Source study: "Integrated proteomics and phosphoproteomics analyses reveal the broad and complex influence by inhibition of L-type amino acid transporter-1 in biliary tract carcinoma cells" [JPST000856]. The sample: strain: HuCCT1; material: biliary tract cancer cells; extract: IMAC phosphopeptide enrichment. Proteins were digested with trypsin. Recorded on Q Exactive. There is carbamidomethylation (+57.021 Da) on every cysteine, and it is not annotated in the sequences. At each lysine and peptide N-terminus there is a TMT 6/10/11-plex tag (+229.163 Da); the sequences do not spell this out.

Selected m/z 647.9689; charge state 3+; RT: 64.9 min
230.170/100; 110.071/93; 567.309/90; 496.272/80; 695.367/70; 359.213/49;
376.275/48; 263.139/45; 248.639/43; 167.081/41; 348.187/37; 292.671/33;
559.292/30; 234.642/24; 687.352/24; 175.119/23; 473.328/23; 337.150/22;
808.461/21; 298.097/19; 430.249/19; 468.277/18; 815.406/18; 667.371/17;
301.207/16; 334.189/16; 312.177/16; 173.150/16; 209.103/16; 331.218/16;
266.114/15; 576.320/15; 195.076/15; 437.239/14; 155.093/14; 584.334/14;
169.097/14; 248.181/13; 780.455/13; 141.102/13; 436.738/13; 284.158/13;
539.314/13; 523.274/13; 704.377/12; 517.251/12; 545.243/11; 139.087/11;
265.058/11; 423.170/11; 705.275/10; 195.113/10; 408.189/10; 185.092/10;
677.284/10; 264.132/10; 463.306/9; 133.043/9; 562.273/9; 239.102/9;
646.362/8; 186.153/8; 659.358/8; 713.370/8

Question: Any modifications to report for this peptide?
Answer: Yes. Present: phosphorylation on S7.

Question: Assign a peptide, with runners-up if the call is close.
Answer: EHAQLPS[Phospho]PAAAHCPF [confident, 99%]

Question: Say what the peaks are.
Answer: 110.071 [H immonium], 133.043 [C(cam) immonium], 141.102 [int PA-CO], 169.097 [int PA], 209.103 [int HA], 230.170 [intact tag], 248.639 [b2++], 263.139 [y2], 265.058 [int PS[Phospho]], 284.158 [b3++], 298.097 [int HC], 331.218 [a1], 348.187 [b4++], 359.213 [b1], 423.170 [y3], 468.277 [a2], 496.272 [b2], 539.314 [a3], 567.309 [b3], 667.371 [a4], 695.367 [b4]